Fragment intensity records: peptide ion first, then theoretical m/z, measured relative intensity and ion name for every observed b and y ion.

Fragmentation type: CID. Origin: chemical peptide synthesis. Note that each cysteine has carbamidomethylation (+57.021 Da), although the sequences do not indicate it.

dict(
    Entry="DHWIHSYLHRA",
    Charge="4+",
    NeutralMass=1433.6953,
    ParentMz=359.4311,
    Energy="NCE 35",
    Mz=np.array([192.111, 246.156, 248.653, 249.470, 253.093, 295.156, 313.808, 332.851, 345.161, 373.701, 383.215, 394.877, 397.189, 439.172, 440.563, 442.230, 449.223, 470.209, 496.299, 498.772, 526.751, 552.257, 659.362, 746.394]),
    i=np.array([23, 31, 8, 5, 49, 56, 5, 38, 21, 90, 100, 67, 13, 23, 15, 87, 8, 23, 36, 8, 8, 8, 8, 5]),
    ann=["y3^2+", "y2", "y4^2+", "y6^3+", "b2", "y7^3+", "b7^3+", "y8^3+", "b5^2+", "y6^2+", "y3", "y9^3+", "b9^3+", "b3", "y10^3+", "y7^2+", "b10^3+", "b7^2+", "y4", "y8^2+", "b8^2+", "b4", "y5", "y6"]
)

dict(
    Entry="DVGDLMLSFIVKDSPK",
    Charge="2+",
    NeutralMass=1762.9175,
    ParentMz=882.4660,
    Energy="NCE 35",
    Mz=np.array([272.124, 331.198, 387.151, 446.225, 467.274, 500.235, 510.790, 567.332, 574.320, 631.276, 632.852, 673.388, 689.394, 717.371, 744.360, 746.908, 760.887, 775.418, 786.472, 809.413, 824.953, 831.392, 933.540, 978.460, 1020.572, 1091.544, 1133.656, 1190.613, 1264.697, 1318.708, 1377.781, 1433.734, 1492.808, 1520.766, 1549.829, 1617.819]),
    i=np.array([2, 16, 10, 11, 1, 16, 2, 10, 26, 23, 9, 29, 48, 9, 18, 15, 15, 62, 48, 9, 62, 12, 37, 4, 100, 10, 83, 7, 48, 4, 10, 20, 1, 17, 8, 3]),
    ann=["b3", "y3", "b4", "y4", "y8^2+", "b5", "y9^2+", "y10^2+", "y5", "b6", "y11^2+", "y6", "y12^2+", "b13^2+", "b7", "y13^2+", "b14^2+", "y14^2+", "y7", "b15^2+", "y15^2+", "b8", "y8", "b9", "y9", "b10", "y10", "b11", "y11", "b12", "y12", "b13", "y13", "b14", "y14", "b15"]
)

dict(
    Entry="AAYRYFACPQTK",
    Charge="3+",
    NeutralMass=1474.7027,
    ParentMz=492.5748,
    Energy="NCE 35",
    Mz=np.array([143.081, 237.140, 317.155, 352.673, 386.692, 422.211, 426.208, 462.246, 473.272, 502.226, 585.790, 614.782, 625.309, 633.302, 665.306, 667.322, 702.840, 704.340, 772.378, 843.415, 1003.445]),
    i=np.array([1, 3, 5, 4, 14, 10, 2, 3, 40, 16, 3, 2, 2, 15, 2, 100, 12, 16, 5, 6, 1]),
    ann=["b2", "y4^2+", "y5^2+", "y6^2+", "b6^2+", "b7^2+", "y7^2+", "b4", "y4", "b8^2+", "y9^2+", "b10^2+", "b5", "y5", "b11^2+", "y10^2+", "y11^2+", "y6", "b6", "b7", "b8"]
)

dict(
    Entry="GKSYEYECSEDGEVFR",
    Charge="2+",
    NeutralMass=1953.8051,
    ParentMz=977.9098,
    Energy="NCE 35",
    Mz=np.array([322.187, 421.256, 436.219, 550.298, 565.262, 607.320, 695.783, 722.347, 728.325, 767.786, 841.836, 851.389, 857.368, 885.352, 890.854, 938.421, 949.399, 1017.398, 1098.452, 1104.430, 1227.495, 1233.473, 1348.500, 1390.558, 1405.521, 1519.601, 1534.564, 1633.632, 1682.664, 1769.696, 1780.701]),
    i=np.array([5, 14, 4, 4, 10, 77, 3, 29, 14, 3, 2, 19, 18, 3, 1, 42, 6, 11, 82, 7, 68, 13, 66, 100, 3, 38, 15, 10, 27, 36, 8]),
    ann=["y2", "y3", "b4", "y4", "b5", "y5", "y11^2+", "y6", "b6", "b13^2+", "y13^2+", "y7", "b7", "y14^2+", "b15^2+", "y8", "y15^2+", "b8", "y9", "b9", "y10", "b10", "b11", "y11", "b12", "y12", "b13", "b14", "y13", "y14", "b15"]
)

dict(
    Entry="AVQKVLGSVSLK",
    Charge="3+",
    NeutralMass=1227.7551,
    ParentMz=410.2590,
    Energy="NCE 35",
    Mz=np.array([130.602, 147.113, 171.113, 214.137, 260.197, 263.671, 267.168, 295.679, 299.171, 320.213, 347.229, 348.724, 352.221, 392.240, 401.755, 427.266, 441.774, 446.297, 465.803, 485.290, 526.335, 529.832, 533.329, 541.832, 579.366, 590.351, 639.419, 703.435]),
    i=np.array([3, 5, 21, 2, 2, 3, 3, 6, 4, 12, 8, 3, 6, 19, 27, 2, 2, 2, 13, 3, 9, 100, 6, 10, 5, 14, 4, 3]),
    ann=["y2^2+", "y1", "b2", "b4^2+", "y2", "b5^2+", "y5^2+", "y6^2+", "b3", "b6^2+", "y3", "b7^2+", "y7^2+", "b8^2+", "y8^2+", "b4", "b9^2+", "y4", "y9^2+", "b10^2+", "b5", "y10^2+", "y5", "b11^2+", "y11^2+", "y6", "b6", "y7"]
)

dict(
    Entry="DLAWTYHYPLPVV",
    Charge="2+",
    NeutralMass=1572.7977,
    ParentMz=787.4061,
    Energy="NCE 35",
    Mz=np.array([300.155, 314.207, 427.292, 486.235, 524.344, 525.738, 587.282, 630.806, 637.832, 673.351, 679.332, 687.408, 728.867, 750.346, 824.466, 887.405, 987.530, 1050.468, 1088.578, 1147.521, 1260.605, 1274.657]),
    i=np.array([4, 31, 1, 5, 4, 1, 5, 3, 10, 7, 46, 5, 100, 4, 5, 5, 11, 9, 21, 2, 99, 4]),
    ann=["b3", "y3", "y4", "b4", "y5", "b8^2+", "b5", "b10^2+", "y10^2+", "y11^2+", "b11^2+", "y6", "b12^2+", "b6", "y7", "b7", "y8", "b8", "y9", "b9", "b10", "y10"]
)

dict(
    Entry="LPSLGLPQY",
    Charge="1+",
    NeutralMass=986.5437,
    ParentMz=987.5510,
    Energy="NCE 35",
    Mz=np.array([298.176, 310.140, 407.193, 411.260, 468.282, 520.277, 577.298, 581.366, 678.419, 690.382, 777.414, 806.477, 874.467]),
    i=np.array([1, 2, 79, 1, 21, 7, 3, 100, 4, 9, 6, 23, 10]),
    ann=["b3", "y2", "y3", "b4", "b5", "y4", "y5", "b6", "b7", "y6", "y7", "b8", "y8"]
)

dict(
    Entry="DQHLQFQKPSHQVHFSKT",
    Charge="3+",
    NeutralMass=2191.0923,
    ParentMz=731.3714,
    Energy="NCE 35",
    Mz=np.array([244.093, 248.160, 335.193, 381.152, 482.261, 492.257, 494.236, 561.788, 584.299, 605.304, 619.320, 622.294, 648.346, 673.834, 712.376, 718.388, 737.863, 769.363, 785.910, 787.397, 846.447, 849.939, 855.927, 897.421, 906.481, 929.461, 972.977, 975.011, 983.506, 1025.516, 1037.024, 1070.538, 1167.591]),
    i=np.array([3, 6, 3, 27, 12, 6, 30, 9, 30, 12, 18, 27, 45, 39, 9, 12, 3, 18, 45, 15, 21, 52, 48, 36, 100, 58, 52, 73, 3, 15, 6, 3, 30]),
    ann=["b2", "y2", "y3", "b3", "y4", "y8^2+", "b4", "b9^2+", "y10^2+", "b10^2+", "y5", "b5", "y11^2+", "b11^2+", "y12^2+", "y6", "b12^2+", "b6", "y13^2+", "b13^2+", "y7", "y14^2+", "b14^2+", "b7", "y15^2+", "b15^2+", "b16^2+", "y16^2+", "y8", "b8", "b17^2+", "y9", "y10"]
)

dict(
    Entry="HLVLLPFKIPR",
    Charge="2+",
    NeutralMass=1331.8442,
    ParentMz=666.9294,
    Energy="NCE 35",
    Mz=np.array([251.150, 272.172, 350.219, 379.240, 385.256, 435.782, 463.303, 492.324, 513.351, 531.347, 541.858, 576.387, 579.874, 598.400, 660.419, 757.472, 870.556, 948.603, 983.640, 1061.687, 1082.708, 1158.740, 1195.792]),
    i=np.array([31, 4, 14, 2, 4, 4, 19, 1, 2, 7, 15, 42, 1, 20, 2, 100, 30, 3, 51, 3, 70, 2, 5]),
    ann=["b2", "y2", "b3", "y6^2+", "y3", "y7^2+", "b4", "y8^2+", "y4", "b9^2+", "y9^2+", "b5", "b10^2+", "y10^2+", "y5", "y6", "y7", "b8", "y8", "b9", "y9", "b10", "y10"]
)

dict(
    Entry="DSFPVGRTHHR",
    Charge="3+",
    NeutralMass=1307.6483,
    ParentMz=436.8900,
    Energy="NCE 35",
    Mz=np.array([175.119, 203.066, 350.135, 382.207, 430.717, 431.741, 480.268, 553.802, 567.776]),
    i=np.array([4, 4, 2, 3, 14, 3, 100, 20, 2]),
    ann=["y1", "b2", "b3", "y6^2+", "b8^2+", "y7^2+", "y8^2+", "y9^2+", "b10^2+"]
)

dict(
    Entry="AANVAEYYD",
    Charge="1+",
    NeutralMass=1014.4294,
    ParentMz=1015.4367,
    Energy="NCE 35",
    Mz=np.array([356.193, 427.230, 460.171, 556.273, 589.214, 660.251, 719.336, 759.320, 873.362, 882.399]),
    i=np.array([2, 2, 1, 17, 3, 7, 64, 3, 4, 100]),
    ann=["b4", "b5", "y3", "b6", "y4", "y5", "b7", "y6", "y7", "b8"]
)

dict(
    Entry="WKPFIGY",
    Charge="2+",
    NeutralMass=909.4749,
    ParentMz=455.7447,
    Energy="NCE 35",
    Mz=np.array([182.081, 239.103, 315.182, 352.187, 365.208, 412.234, 499.255, 559.303, 596.308, 672.387, 729.408]),
    i=np.array([43, 76, 32, 13, 10, 13, 8, 14, 48, 100, 75]),
    ann=["y1", "y2", "b2", "y3", "b6^2+", "b3", "y4", "b4", "y5", "b5", "b6"]
)

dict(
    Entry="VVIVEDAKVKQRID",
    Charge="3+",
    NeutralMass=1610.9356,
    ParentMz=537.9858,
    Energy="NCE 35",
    Mz=np.array([199.144, 312.228, 443.777, 479.296, 601.330, 650.865, 707.407, 739.956, 756.941, 758.452]),
    i=np.array([7, 3, 1, 5, 22, 24, 100, 2, 8, 2]),
    ann=["b2", "b3", "y7^2+", "y8^2+", "y10^2+", "y11^2+", "y12^2+", "b13^2+", "y13^2+", "y6"]
)